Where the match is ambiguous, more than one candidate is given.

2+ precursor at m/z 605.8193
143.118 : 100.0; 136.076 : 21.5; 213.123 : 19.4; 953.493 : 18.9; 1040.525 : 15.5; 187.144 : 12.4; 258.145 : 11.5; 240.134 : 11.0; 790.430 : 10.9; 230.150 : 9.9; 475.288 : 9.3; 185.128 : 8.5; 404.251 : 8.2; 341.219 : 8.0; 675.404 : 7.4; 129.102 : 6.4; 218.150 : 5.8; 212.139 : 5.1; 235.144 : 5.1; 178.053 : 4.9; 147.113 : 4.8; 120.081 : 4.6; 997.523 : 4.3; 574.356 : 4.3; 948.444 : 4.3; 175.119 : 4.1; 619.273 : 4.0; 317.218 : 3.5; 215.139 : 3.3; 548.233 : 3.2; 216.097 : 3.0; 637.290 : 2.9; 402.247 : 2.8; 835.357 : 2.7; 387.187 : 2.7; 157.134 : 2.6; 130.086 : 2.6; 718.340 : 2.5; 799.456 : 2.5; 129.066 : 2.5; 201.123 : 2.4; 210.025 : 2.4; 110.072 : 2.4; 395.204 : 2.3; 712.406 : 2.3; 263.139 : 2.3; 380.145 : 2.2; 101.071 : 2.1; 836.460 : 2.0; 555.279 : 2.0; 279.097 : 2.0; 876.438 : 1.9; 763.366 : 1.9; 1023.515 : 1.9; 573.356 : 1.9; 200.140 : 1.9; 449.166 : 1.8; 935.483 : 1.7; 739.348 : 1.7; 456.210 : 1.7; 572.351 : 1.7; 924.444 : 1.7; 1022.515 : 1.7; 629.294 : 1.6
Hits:
- [+57.0215]-LSYDTVASVAK, probability 0.85
Mods: carbamidomethylation on the N-terminus | Calculated monoisotopic mass: 1209.6241 Da | Bonds covered: 10 of 10
Annotation:
143.118 : 100.0 <a_1>; 136.076 : 21.5 <imm(Y)>; 213.123 : 19.4 <n/a>; 953.493 : 18.9 <y_9>; 1040.525 : 15.5 <y_10>; 187.144 : 12.4 <n/a>; 258.145 : 11.5 <b_2>; 240.134 : 11.0 <b_2-H2O>; 790.430 : 10.9 <y_8>; 230.150 : 9.9 <a_2>; 475.288 : 9.3 <y_5>; 185.128 : 8.5 <n/a>; 404.251 : 8.2 <y_4>; 341.219 : 8.0 <n/a>; 675.404 : 7.4 <y_7>; 129.102 : 6.4 <y_1-H2O>; 218.150 : 5.8 <y_2>; 212.139 : 5.1 <n/a>; 235.144 : 5.1 <n/a>; 178.053 : 4.9 <n/a>; 147.113 : 4.8 <y_1>; 120.081 : 4.6 <n/a>; 997.523 : 4.3 <n/a>; 574.356 : 4.3 <y_6>; 948.444 : 4.3 <n/a>; 175.119 : 4.1 <n/a>; 619.273 : 4.0 <b_5-H2O>; 317.218 : 3.5 <y_3>; 215.139 : 3.3 <n/a>; 548.233 : 3.2 <n/a>; 216.097 : 3.0 <n/a>; 637.290 : 2.9 <n/a>; 402.247 : 2.8 <n/a>; 835.357 : 2.7 <n/a>; 387.187 : 2.7 <DTVA internal>; 157.134 : 2.6 <n/a>; 130.086 : 2.6 <y_1-NH3>; 718.340 : 2.5 <b_6-H2O>; 799.456 : 2.5 <n/a>; 129.066 : 2.5 <n/a>; 201.123 : 2.4 <y_2-NH3>; 210.025 : 2.4 <n/a>; 110.072 : 2.4 <n/a>; 395.204 : 2.3 <n/a>; 712.406 : 2.3 <n/a>; 263.139 : 2.3 <n/a>; 380.145 : 2.2 <YDT internal>; 101.071 : 2.1 <n/a>; 836.460 : 2.0 <n/a>; 555.279 : 2.0 <n/a>; 279.097 : 2.0 <YD internal>; 876.438 : 1.9 <n/a>; 763.366 : 1.9 <n/a>; 1023.515 : 1.9 <y_10-H2O M+1>; 573.356 : 1.9 <n/a>; 200.140 : 1.9 <y_2-H2O>; 449.166 : 1.8 <n/a>; 935.483 : 1.7 <y_9-H2O>; 739.348 : 1.7 <n/a>; 456.210 : 1.7 <n/a>; 572.351 : 1.7 <n/a>; 924.444 : 1.7 <n/a>; 1022.515 : 1.7 <y_10-H2O>; 629.294 : 1.6 <n/a>

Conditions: Proteolysis: trypsin. The instrument was Q Exactive.